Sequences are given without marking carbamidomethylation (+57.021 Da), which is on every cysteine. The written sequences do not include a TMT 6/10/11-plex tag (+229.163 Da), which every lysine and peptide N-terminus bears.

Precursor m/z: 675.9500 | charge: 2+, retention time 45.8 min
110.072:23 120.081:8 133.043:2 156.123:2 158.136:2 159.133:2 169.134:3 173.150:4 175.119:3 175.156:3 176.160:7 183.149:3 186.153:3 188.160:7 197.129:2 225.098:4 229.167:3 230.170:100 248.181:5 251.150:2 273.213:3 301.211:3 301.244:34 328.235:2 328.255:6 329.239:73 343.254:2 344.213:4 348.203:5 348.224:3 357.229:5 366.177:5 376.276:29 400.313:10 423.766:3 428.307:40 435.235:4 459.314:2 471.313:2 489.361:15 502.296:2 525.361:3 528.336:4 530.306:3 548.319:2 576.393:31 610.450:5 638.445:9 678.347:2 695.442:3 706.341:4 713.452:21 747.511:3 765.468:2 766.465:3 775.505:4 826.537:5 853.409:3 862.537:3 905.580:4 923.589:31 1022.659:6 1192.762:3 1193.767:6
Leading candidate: VVPLHSLK
Posterior probability: 99%
Close rivals: none
Molecular formula: C58[13C]8H113N13[15N]2O14
Calculated mass: 1349.8801 Da
Precursor error: +4.0 ppm
Cleavages seen: 7 of 7
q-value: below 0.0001
Protein match: Prolyl endopeptidase (Prep, Q9QUR6)
Taxon: Mus musculus
Neutral mass: 1349.885 Da
Fragment annotation:
110.072 23 Imm-H
120.081 8 unassigned
133.043 2 unassigned
156.123 2 unassigned
158.136 2 unassigned
159.133 2 unassigned
169.134 3 internal-VP-CO
173.150 4 unassigned
175.119 3 unassigned
175.156 3 unassigned
176.160 7 unassigned
183.149 3 unassigned
186.153 3 unassigned
188.160 7 unassigned
197.129 2 internal-VP
225.098 4 internal-HS
229.167 3 unassigned
230.170 100 intact tag
248.181 5 unassigned
251.150 2 internal-LH
273.213 3 unassigned
301.211 3 unassigned
301.244 34 a1
328.235 2 unassigned
328.255 6 unassigned
329.239 73 b1
343.254 2 unassigned
344.213 4 unassigned
348.203 5 internal-PLH
348.224 3 y4-H2O²⁺
357.229 5 y4²⁺
366.177 5 unassigned
376.276 29 y1
400.313 10 a2
423.766 3 unassigned
428.307 40 b2
435.235 4 internal-PLHS
459.314 2 unassigned
471.313 2 unassigned
489.361 15 y2
502.296 2 unassigned
525.361 3 b3
528.336 4 unassigned
530.306 3 unassigned
548.319 2 internal-PLHSL
576.393 31 y3
610.450 5 a4
638.445 9 b4
678.347 2 unassigned
695.442 3 y4-H2O
706.341 4 unassigned
713.452 21 y4
747.511 3 a5
765.468 2 unassigned
766.465 3 unassigned
775.505 4 b5
826.537 5 y5
853.409 3 unassigned
862.537 3 b6
905.580 4 y6-H2O
923.589 31 y6
1022.659 6 y7
1192.762 3 unassigned
1193.767 6 unassigned

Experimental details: The sample material stems from Mus musculus. The sample: material: skeletal muscle. The peptides come from proteins digested with trypsin. Instrument: Q Exactive HF.